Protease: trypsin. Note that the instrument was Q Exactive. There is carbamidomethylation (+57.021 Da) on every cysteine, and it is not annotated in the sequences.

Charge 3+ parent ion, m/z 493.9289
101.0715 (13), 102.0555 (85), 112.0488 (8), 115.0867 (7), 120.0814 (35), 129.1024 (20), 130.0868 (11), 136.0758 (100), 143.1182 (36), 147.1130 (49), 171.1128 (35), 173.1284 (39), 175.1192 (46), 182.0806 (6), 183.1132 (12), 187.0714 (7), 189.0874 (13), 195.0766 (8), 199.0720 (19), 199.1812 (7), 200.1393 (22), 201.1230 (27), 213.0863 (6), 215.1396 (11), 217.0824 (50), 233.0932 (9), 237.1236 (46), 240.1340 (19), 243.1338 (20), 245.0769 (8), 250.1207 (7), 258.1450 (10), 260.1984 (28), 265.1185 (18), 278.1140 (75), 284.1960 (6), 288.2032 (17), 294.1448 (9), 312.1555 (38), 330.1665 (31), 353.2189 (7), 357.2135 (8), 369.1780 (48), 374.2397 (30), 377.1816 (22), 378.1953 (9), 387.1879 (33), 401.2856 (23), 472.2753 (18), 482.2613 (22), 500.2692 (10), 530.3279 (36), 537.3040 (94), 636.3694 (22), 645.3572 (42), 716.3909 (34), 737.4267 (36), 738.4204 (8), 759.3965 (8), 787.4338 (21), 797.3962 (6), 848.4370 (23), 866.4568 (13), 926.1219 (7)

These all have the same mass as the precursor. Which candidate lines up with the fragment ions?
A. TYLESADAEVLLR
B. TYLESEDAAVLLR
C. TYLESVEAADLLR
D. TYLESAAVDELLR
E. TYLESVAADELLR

It's E: TYLESVAADELLR. Matched ions (b and y): 5 for A, 5 for B, 6 for C, 7 for D and 9 for E.

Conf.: 99%
Annotated peaks: [(102.06, "E immonium"), (136.08, "Y immonium"), (175.12, "y1"), (237.12, "a2"), (240.13, "int(SVA-H2O)"), (258.15, "int(SVA)"), (265.12, "b2"), (288.20, "y2"), (312.16, "int(LES-H2O)"), (330.17, "int(LES)"), (378.20, "b3"), (387.19, "int(ESVA)"), (401.29, "y3"), (530.33, "y4"), (645.36, "y5"), (716.39, "y6"), (787.43, "y7")]
Looks chimeric with: IGLSEIETVYNIK [z=3] - y1 147.11, b2 171.11, y2 260.20, b3 284.20, y3 374.24, b5 500.27, y4 537.30, y5 636.37, y7 866.46